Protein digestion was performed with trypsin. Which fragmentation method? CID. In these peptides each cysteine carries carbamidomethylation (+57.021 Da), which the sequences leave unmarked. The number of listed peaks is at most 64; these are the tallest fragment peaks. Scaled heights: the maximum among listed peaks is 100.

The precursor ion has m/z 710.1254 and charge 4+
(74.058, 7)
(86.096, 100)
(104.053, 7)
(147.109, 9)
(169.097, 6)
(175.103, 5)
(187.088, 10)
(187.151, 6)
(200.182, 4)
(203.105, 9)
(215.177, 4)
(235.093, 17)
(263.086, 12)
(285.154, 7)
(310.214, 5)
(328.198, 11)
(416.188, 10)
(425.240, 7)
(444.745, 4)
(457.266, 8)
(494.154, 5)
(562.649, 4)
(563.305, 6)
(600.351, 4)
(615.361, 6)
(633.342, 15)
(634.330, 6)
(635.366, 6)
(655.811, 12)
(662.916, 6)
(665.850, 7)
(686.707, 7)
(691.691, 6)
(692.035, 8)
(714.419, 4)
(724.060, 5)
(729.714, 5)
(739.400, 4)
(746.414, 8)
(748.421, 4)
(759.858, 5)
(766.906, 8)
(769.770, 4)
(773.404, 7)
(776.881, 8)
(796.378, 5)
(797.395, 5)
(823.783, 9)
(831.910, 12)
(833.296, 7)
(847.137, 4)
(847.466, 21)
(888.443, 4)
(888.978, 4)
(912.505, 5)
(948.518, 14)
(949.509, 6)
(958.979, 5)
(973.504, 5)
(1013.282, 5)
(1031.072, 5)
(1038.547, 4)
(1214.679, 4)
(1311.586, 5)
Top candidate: MMACAVIFETRPALALITTIANVAMK via the M+1 peak [0.30]; none of these [0.70]
Neutral mass: 2836.472 Da (M+1 peak)
Fragment matches: 86.10 (immonium L/I); 847.47 (y8); 235.09 (a2); 633.34 (y6); 948.52 (y9); 263.09 (b2); 831.91 (b15 2+); 655.81 (b11 2+); 746.41 (y7); 74.06 (immonium T); 104.05 (immonium M); 285.15 (int. ANV); 169.10 (int. PA); 796.38 (b14 2+); 494.15 (b4); 888.44 (b16 2+)